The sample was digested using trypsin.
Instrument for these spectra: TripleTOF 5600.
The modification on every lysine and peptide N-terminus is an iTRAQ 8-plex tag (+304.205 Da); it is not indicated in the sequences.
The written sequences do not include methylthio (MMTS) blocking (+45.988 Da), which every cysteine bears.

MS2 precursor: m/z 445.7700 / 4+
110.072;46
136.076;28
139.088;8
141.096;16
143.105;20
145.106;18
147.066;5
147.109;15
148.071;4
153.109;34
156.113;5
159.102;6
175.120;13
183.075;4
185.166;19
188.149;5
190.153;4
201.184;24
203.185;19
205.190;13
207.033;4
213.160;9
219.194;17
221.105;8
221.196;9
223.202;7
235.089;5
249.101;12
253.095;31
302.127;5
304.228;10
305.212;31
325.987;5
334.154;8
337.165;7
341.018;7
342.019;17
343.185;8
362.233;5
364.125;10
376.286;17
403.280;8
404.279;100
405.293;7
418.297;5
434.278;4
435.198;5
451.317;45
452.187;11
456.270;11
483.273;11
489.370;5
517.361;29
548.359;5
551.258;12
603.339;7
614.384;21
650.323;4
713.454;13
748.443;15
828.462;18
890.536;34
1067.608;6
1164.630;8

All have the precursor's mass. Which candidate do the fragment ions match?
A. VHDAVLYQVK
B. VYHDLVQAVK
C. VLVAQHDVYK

C, sequence VLVAQHDVYK. b and y ions that find a matching peak: 2 for A, 2 for B and 9 for C.

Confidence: firm, 99%
Explained peaks:
mz,ion
451.32,y1
614.38,y2
713.45,y3
828.46,y4
483.27,y5 2+
1164.63,y7
404.28,b1
517.36,b2
1067.61,b7
376.29,a1
489.37,a2
890.54,prec 2+
452.19,internal-AQHD
110.07,imm. H
136.08,imm. Y
305.21,whole tag